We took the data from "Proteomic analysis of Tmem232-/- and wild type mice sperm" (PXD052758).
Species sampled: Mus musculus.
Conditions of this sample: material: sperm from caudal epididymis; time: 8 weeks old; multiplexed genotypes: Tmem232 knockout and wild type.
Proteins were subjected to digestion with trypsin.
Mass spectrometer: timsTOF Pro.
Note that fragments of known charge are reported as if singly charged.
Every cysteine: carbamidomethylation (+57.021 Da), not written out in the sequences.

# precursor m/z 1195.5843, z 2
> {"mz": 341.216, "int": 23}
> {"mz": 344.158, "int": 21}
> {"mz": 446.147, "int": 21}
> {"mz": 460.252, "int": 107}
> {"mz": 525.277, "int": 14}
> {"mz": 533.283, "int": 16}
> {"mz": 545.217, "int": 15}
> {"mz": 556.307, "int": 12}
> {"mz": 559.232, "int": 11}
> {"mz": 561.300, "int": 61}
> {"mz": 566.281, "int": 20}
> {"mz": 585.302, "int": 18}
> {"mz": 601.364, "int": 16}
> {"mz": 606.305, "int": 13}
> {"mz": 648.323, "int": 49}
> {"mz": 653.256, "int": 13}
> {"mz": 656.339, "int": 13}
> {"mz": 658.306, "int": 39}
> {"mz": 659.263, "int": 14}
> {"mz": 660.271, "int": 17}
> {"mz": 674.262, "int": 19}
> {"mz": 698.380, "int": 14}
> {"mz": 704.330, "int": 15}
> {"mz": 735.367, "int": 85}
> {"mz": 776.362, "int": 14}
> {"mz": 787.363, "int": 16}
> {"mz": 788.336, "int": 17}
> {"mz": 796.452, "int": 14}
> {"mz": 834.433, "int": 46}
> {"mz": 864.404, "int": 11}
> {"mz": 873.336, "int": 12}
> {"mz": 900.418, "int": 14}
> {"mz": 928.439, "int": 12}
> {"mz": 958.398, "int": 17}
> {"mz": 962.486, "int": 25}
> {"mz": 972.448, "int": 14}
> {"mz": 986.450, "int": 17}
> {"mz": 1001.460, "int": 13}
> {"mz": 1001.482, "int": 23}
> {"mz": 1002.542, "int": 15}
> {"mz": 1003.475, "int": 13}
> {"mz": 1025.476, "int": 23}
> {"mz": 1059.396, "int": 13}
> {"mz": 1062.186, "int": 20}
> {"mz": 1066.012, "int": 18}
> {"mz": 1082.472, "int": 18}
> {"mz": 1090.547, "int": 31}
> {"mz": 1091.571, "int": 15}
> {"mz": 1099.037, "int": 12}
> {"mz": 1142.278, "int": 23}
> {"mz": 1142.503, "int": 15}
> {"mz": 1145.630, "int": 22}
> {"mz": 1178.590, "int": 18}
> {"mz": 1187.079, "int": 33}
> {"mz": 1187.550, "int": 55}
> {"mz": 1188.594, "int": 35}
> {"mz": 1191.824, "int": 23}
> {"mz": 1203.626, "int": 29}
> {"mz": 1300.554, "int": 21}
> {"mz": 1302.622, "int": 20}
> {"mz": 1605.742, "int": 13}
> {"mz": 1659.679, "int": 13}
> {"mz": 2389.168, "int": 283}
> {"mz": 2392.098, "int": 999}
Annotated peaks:
y4	460.252
y5	561.300
y6	648.323
b5	659.263
y7	735.367
y8	834.433
y9	962.486
b8	1001.460
y10	1090.547
precursor-NH3++	1187.079
b9	1187.550
y11	1203.626
Call: EWVEDTQLWIQQVSSTPSTR
Reliability: 0.99
Modified residues: none | Theoretical neutral mass: 2389.1550 Da | Precursor error: -0.4 ppm | Intensity explained: 20% | Bonds covered: 10 of 19 | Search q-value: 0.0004 | From protein: Axonemal dynein light intermediate polypeptide 1 (Dnali1, Q8BVN8) | Species: Mus musculus | Observed mass: 2389.154 Da